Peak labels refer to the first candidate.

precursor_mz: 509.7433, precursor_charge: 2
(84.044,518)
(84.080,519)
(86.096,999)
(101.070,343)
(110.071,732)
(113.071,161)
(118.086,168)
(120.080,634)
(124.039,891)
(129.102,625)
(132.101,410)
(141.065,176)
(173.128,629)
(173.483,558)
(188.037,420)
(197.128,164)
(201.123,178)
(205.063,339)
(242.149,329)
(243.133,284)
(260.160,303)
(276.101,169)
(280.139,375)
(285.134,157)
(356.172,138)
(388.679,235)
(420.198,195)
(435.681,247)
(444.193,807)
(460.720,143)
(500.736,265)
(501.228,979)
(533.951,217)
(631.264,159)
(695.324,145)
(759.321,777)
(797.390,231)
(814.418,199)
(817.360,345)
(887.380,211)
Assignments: 84.044 is Q-17 immonium, 86.096 is L/I immonium, 101.070 is Q immonium, 110.071 is H immonium, 120.080 is F immonium, 132.101 is y1, 141.065 is b2-64, 205.063 is b2, 242.149 is y2-18, 243.133 is y2-17, 260.160 is y2, 276.101 is b3, 280.139 is int. AAH, 285.134 is int. HF, 356.172 is int. AHF, 420.198 is b5-64, 435.681 is b8-17^2, 444.193 is b8^2, 500.736 is parent-18^2, 501.228 is parent-17^2, 631.264 is b6, 695.324 is b7-64, 759.321 is b7, 797.390 is y7-17, 814.418 is y7, 887.380 is b8
Peptide call: GM(ox)AAHFQQL, probability 99%
PTMs: oxidation on M2
Calculated mass: 1017.4702 Da
Matched intensity: 66%
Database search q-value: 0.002
Protein: Zinc finger protein 687 (ZNF687, Q8N1G0)
Taxon: Homo sapiens
Order taken from the database: G1-M2, A4-F6

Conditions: Taxonomy: Homo sapiens. Sample conditions: run type: fraction series; strain: SK-N-MC expressing HLA-A*02:01; material: cells; health: Ewing sarcoma; treatment: interferon gamma; dose: 100 IU/mL; time: 24 h; extract: HLA class I peptides (bb7.2 immunoprecipitation); fraction: 8. The peptides went into the measurement without being digested by a protease. Fragment spectra were generated by HCD and measured on Orbitrap Fusion.